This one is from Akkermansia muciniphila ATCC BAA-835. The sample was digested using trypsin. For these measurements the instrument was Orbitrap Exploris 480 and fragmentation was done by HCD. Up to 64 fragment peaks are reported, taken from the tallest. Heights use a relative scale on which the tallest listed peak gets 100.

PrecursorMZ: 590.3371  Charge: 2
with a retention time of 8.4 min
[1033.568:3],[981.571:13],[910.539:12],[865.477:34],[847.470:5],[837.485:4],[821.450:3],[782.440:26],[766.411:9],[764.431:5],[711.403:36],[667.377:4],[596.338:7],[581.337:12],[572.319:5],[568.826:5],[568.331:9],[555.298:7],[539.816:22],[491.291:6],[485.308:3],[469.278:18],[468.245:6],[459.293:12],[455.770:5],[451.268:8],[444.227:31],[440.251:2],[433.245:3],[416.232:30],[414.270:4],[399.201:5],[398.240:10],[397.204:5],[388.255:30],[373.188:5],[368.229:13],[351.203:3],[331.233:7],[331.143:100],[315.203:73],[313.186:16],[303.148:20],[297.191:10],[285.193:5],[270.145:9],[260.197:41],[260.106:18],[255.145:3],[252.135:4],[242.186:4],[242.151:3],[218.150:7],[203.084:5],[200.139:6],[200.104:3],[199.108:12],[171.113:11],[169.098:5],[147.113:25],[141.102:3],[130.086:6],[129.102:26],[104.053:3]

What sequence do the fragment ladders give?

Charge 2+ and m/z 590.3371 put the neutral mass of the precursor at 1178.660 Da.

Reading the y ions from the C-terminus, with water plus a proton (19.018) as the start:
y1 147.113: +128.095 = K
y2 218.150: +71.037 = A
y3 315.203: +97.053 = P
y4 414.270: +99.067 = V
y5 485.308: +71.038 = A
y7 711.403: +226.095 = a gap, perhaps E + P
y8 782.440: +71.037 = A
y9 910.539: +128.099 = K
y10 981.571: +71.032 = A
From the last y ion to the intact peptide (MH+): 198.10 = a gap, perhaps P + T

b ladder, read from the N-terminal end, beginning with a proton (1.007):
b2 199.108: +198.101 = a gap, perhaps P + T
b3 270.145: +71.037 = A
b4 398.240: +128.095 = K
b5 469.278: +71.038 = A
b(n) 766.411: +297.133 = an unassigned stretch
b(n) 865.477: +99.066 = V
b(n) 1033.568: +168.091 = a gap, perhaps A + P
Taking water and the last b ion from MH+ leaves 128.09 = K

From these steps alone: [198.101 Da]AKA[226.095 Da]AVPAK.

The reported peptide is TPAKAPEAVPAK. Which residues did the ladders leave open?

Gap 198.101 -> TP (198.100)
Gap 226.095 -> PE (226.095)
Peptide mass: 1178.666 Da (calculated).

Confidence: fairly confident, 90%
Fragment matches: y3 315.203, y7 711.403, b9 865.477, y8 782.440, y1-H2O 129.102, y1 147.113, y11 2+ 539.816, b5 469.278, y10 981.571, int(PAKA) 368.229, b2 199.108, precursor-H2O 2+ 581.337, y9 910.539, a2 171.113, b4 398.240, y3-H2O 297.191, b3 270.145, b8 766.411, b5-H2O 451.268, y2 218.150, y6-H2O 596.338, y10 2+ 491.291, y2-H2O 200.139, y1-NH3 130.086, y8-H2O 764.431, y9 2+ 455.770, b9-H2O 847.470, int(PA) 169.098, b3-H2O 252.135, a9 837.485, y4 414.270, y5 485.308, a3 242.151, int(PA-CO) 141.102, b11 1033.568, b9 2+ 433.245